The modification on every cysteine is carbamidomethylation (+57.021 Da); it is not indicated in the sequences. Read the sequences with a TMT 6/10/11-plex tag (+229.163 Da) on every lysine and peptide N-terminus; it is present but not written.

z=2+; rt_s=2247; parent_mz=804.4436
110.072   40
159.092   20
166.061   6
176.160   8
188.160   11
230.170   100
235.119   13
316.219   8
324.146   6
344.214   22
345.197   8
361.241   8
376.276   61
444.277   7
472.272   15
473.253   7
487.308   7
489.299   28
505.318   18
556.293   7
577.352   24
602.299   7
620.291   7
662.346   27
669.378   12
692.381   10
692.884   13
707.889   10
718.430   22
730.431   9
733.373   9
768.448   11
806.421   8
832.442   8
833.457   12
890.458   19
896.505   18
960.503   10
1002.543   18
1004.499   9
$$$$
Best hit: NQW[Trp->Kynurenin]IDNVEK
Est. probability: 90%
Close rivals: none found
Elemental formula: C65[13C]8H116N16[15N]2O22 | Theoretical neutral mass: 1606.8721 Da | Backbone bonds with an ion: 8 of 8 | Protein match: Vinculin (Vcl, Q64727) | Species: Mus musculus | Stretches of unproven order: none
Peak identities: 159.092 [immonium W]; 230.170 [tag ion]; 316.219 [a1]; 344.214 [b1]; 376.276 [y1]; 444.277 [a2]; 472.272 [b2]; 487.308 [y2-H2O]; 505.318 [y2]; 662.346 [b3]; 718.430 [y4]; 833.457 [y5]; 890.458 [b5]; 1004.499 [b6]

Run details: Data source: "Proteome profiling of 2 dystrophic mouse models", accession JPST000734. The sample was taken from Mus musculus. Proteins were digested with trypsin. The spectra come from Q Exactive, and fragmentation was by HCD.